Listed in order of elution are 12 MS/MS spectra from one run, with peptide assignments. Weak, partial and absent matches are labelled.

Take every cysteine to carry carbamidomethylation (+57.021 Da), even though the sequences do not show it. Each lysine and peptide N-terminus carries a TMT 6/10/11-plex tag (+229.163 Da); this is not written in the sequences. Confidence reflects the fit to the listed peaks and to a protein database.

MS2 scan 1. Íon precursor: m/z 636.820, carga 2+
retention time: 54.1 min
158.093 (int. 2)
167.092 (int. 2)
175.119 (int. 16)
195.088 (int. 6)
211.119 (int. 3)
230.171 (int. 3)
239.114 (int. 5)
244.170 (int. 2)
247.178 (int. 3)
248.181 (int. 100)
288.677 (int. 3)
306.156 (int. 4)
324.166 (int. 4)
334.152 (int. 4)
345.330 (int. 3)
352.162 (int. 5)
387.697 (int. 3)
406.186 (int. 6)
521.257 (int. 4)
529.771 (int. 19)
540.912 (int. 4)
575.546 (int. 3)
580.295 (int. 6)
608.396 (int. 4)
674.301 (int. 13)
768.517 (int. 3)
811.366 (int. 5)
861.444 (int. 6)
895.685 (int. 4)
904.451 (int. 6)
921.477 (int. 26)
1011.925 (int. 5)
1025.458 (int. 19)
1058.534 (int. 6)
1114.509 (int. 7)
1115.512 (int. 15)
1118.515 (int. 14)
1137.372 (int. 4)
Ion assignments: -
Best hit: unidentified

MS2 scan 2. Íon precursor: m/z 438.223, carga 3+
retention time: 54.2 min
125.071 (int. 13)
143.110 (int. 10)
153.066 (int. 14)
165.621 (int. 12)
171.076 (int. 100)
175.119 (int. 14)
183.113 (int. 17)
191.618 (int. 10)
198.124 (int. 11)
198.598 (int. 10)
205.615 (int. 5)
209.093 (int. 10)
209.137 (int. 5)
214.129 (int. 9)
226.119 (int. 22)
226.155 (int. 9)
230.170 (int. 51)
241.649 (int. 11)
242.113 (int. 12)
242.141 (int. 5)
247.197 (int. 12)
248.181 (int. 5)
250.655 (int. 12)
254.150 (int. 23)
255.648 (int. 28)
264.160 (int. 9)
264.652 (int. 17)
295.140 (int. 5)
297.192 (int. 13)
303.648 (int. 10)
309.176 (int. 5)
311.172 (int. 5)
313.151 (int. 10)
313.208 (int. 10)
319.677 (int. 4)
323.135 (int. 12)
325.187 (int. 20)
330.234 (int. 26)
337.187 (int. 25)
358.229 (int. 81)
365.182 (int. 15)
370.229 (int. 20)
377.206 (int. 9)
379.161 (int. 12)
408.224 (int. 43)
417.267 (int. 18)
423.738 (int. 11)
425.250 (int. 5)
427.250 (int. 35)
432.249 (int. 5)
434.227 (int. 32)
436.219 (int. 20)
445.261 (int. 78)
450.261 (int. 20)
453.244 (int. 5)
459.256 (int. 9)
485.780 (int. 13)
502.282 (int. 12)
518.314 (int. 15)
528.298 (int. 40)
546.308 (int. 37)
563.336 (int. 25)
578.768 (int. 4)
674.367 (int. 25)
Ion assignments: -
Best hit: none found

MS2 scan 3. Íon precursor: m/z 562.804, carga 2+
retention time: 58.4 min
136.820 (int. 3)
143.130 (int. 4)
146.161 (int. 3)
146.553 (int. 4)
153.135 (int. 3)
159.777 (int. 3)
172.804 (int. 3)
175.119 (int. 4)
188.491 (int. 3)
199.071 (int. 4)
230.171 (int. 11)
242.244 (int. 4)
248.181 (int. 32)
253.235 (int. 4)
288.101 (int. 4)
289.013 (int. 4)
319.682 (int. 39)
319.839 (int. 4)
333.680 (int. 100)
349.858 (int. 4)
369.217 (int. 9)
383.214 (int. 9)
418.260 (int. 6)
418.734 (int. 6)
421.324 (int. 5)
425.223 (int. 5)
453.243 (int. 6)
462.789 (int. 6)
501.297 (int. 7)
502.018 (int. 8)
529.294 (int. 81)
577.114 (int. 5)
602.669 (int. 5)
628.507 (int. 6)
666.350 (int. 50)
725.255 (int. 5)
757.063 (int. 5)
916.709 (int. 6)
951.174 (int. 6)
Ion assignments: -
Best hit: no reliable match

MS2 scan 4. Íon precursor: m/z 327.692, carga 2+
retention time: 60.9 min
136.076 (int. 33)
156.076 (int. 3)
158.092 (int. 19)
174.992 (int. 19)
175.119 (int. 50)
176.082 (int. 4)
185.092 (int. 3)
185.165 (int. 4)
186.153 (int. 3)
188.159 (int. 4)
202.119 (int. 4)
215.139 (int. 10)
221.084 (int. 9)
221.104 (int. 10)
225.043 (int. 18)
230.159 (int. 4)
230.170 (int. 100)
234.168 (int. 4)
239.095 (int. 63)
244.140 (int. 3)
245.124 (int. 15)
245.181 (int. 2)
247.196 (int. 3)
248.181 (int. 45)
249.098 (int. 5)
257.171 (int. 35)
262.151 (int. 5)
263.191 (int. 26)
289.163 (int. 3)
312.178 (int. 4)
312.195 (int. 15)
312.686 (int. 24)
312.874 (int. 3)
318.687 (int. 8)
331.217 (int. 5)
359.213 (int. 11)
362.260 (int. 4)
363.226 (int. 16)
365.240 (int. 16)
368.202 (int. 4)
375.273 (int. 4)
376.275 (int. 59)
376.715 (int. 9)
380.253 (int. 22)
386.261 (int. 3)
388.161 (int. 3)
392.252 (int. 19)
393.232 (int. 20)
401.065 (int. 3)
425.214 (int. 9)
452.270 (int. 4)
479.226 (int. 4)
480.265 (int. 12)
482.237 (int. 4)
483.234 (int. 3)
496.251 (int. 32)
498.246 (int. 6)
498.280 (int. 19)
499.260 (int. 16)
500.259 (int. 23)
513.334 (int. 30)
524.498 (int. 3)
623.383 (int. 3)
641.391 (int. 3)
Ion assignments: -
Best hit: unidentified

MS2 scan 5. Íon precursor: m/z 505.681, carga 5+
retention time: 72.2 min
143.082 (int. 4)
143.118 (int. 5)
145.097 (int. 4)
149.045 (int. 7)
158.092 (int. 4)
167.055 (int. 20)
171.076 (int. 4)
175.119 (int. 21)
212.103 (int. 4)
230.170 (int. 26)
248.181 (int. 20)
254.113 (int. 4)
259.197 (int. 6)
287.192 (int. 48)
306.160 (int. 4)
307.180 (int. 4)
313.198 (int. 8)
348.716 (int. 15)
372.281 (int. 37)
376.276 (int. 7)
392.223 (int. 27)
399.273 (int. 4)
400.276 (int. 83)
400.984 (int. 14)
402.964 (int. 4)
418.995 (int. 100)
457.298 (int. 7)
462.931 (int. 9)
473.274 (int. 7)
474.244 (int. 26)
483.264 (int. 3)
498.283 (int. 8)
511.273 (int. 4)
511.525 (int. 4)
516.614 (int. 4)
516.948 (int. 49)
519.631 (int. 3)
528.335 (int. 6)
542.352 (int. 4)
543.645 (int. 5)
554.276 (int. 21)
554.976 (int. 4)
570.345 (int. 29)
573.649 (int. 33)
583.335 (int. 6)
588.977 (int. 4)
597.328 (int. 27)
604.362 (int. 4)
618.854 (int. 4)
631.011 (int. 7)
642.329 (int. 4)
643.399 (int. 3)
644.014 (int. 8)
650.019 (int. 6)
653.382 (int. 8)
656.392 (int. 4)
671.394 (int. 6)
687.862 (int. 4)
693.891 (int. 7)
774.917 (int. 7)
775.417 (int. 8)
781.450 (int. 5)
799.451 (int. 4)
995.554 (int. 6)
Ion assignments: -
Best hit: no reliable match

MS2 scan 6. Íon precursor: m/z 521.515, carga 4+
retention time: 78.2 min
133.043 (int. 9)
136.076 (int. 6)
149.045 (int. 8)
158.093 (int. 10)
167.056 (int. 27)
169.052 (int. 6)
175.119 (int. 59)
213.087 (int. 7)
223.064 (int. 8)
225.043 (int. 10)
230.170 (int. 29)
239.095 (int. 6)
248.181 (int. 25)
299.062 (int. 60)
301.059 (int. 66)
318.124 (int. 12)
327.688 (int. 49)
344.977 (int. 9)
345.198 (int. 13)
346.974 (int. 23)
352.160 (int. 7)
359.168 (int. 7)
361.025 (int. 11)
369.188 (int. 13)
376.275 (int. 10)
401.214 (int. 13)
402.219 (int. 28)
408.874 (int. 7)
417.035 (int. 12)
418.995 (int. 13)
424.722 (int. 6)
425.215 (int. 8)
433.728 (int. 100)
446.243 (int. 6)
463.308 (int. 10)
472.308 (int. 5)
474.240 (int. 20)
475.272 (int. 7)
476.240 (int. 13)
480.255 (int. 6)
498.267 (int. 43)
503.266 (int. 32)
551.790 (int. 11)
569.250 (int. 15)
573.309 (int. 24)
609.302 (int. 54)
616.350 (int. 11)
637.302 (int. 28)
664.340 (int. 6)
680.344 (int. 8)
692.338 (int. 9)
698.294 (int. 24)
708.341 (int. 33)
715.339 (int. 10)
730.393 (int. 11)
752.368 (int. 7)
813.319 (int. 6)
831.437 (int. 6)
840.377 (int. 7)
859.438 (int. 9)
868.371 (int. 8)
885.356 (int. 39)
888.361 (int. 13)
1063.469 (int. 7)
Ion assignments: -
Best hit: unidentified

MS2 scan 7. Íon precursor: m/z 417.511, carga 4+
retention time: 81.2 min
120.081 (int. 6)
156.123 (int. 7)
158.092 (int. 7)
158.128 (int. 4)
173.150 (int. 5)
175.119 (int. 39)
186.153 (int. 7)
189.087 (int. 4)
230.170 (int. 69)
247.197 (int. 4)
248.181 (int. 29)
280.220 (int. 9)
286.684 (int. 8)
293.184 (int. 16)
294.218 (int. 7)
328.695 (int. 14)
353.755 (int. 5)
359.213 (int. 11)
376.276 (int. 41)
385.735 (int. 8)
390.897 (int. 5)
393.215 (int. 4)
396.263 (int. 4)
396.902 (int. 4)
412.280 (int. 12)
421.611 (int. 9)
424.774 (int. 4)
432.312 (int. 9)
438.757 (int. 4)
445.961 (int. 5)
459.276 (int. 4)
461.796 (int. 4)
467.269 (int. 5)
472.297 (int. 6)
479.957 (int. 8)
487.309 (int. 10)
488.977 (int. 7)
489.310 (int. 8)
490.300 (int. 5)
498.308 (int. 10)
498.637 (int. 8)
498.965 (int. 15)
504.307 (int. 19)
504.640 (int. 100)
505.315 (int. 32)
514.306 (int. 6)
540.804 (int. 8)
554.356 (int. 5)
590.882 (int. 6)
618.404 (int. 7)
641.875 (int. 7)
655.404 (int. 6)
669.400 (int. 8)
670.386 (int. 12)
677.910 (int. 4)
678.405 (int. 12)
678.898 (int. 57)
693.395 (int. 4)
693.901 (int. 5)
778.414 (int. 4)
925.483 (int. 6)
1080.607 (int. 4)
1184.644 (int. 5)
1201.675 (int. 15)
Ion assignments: imm(F) = 120.081 | y1-NH3 = 158.092 | y1 = 175.119 | intact tag = 230.170 | b1²⁺ = 294.218 | b3²⁺ = 396.263 | b6³⁺ = 421.611 | b4²⁺ = 424.774 | y6²⁺ = 438.757 | y7²⁺ = 467.269 | b8³⁺ = 498.308 | y8²⁺ = 540.804 | y8 = 1080.607
Best hit: KFGGGKTER
Conf.: 0.85
Competing matches: something else (confidence 0.15)

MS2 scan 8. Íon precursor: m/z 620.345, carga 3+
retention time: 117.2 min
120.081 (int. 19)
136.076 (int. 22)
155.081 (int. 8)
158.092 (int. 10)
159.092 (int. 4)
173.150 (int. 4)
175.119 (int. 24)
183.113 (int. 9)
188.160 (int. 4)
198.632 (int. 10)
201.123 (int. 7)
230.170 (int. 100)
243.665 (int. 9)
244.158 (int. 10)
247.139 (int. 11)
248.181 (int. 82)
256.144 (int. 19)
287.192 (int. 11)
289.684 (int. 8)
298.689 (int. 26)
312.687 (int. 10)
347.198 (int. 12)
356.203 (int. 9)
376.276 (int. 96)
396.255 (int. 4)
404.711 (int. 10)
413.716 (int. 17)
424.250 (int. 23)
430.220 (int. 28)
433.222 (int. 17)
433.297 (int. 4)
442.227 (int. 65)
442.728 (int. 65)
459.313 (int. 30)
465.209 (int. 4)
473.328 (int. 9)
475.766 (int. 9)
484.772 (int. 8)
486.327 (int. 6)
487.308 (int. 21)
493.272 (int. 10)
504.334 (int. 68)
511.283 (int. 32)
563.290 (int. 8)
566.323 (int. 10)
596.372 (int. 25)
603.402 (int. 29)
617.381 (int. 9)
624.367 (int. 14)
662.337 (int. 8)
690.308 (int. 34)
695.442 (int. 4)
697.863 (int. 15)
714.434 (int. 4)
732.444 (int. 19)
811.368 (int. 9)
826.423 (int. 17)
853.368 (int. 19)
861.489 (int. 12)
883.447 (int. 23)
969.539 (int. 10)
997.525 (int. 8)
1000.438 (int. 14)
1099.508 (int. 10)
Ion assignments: -
Best hit: no peptide assigned

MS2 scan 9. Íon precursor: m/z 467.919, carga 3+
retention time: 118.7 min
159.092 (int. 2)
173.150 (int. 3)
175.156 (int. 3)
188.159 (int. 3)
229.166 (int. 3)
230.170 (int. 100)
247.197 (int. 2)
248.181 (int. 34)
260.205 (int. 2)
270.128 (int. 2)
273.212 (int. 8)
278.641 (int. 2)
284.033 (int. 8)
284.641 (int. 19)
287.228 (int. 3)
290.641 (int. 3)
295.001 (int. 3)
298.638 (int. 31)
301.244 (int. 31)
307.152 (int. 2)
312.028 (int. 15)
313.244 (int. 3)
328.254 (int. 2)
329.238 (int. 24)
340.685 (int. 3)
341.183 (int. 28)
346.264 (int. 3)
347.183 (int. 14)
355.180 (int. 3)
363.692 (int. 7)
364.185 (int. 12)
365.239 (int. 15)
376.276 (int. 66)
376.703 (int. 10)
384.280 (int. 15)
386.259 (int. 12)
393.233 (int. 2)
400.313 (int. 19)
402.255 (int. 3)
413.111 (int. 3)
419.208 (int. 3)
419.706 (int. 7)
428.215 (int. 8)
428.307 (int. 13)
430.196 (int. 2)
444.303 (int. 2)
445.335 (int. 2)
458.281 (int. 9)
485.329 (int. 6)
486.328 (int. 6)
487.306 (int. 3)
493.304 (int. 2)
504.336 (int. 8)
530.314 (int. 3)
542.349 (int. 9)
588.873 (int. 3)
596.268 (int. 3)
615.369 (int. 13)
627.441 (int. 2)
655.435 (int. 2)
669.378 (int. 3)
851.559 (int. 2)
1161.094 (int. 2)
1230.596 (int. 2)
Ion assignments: -
Best hit: unknown

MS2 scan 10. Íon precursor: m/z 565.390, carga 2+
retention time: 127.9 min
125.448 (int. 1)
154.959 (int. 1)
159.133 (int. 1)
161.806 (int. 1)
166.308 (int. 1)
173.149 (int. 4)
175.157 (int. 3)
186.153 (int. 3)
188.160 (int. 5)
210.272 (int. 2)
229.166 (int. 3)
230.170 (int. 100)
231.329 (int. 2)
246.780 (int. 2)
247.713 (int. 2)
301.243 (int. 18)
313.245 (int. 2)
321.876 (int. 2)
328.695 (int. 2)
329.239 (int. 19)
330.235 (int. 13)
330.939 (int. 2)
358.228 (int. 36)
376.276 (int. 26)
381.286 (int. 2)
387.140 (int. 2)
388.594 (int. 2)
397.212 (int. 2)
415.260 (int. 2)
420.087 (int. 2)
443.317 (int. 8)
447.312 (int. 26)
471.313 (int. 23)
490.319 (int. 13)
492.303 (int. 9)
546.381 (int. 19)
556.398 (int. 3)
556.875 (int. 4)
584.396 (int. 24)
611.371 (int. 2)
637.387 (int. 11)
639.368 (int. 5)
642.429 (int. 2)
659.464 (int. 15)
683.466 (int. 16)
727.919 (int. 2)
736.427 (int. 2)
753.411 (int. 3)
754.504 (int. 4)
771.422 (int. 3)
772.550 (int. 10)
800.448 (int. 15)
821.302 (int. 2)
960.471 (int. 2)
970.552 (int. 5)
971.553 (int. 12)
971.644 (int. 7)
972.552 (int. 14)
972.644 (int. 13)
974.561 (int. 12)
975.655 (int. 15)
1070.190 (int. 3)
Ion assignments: -
Best hit: unassigned

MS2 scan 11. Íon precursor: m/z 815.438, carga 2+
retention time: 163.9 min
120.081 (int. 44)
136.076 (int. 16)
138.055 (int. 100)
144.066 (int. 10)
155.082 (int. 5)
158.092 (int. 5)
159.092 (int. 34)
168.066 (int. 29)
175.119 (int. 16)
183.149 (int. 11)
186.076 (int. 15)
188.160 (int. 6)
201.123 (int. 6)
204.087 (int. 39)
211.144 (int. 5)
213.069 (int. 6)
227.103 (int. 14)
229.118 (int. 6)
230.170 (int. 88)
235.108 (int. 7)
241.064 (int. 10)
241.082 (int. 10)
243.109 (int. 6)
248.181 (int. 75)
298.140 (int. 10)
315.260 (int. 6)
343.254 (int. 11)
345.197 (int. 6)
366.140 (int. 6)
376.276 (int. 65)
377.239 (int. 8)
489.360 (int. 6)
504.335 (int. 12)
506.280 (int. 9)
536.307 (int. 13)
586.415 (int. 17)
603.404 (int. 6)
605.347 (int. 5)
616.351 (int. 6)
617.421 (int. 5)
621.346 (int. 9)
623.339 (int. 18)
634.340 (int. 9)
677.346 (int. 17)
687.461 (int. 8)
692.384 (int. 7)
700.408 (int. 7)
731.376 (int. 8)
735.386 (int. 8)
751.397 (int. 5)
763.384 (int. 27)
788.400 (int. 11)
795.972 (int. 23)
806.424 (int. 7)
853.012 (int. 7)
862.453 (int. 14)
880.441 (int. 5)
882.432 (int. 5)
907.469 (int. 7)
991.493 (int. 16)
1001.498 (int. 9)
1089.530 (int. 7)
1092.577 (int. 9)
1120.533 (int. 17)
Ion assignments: -
Best hit: unknown

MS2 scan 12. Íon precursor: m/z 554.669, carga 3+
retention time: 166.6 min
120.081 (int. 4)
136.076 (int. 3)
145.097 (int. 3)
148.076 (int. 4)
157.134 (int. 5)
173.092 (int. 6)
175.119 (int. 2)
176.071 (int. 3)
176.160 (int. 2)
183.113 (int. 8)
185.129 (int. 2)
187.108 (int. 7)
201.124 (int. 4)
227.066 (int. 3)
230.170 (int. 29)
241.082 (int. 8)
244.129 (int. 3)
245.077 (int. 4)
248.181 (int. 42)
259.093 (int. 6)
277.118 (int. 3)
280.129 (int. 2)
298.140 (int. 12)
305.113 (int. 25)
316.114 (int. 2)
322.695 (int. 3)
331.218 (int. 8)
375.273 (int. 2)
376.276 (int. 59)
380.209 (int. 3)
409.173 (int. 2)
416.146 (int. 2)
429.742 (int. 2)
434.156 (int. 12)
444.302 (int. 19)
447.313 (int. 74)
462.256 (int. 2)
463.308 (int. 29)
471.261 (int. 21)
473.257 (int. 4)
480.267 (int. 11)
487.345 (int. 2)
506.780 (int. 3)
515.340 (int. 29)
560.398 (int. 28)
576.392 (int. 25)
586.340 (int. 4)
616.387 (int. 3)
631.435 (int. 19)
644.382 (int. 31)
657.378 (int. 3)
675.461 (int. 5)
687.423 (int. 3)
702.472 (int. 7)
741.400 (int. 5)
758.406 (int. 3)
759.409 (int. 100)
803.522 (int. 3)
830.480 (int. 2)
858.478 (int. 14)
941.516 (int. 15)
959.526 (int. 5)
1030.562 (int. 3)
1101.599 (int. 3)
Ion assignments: -
Best hit: not identified

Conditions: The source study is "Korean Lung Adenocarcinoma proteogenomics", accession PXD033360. The biological source of the sample is Homo sapiens. Experimental condition: material: lung tissue; clinical group: never-smoker lung adenocarcinoma without EGFR or ALK alteration; extract: tryptic peptides, high-pH reversed-phase fraction, global proteome; fraction: 1. Digested with trypsin. Spectra were acquired by HCD fragmentation; the instrument was Q Exactive.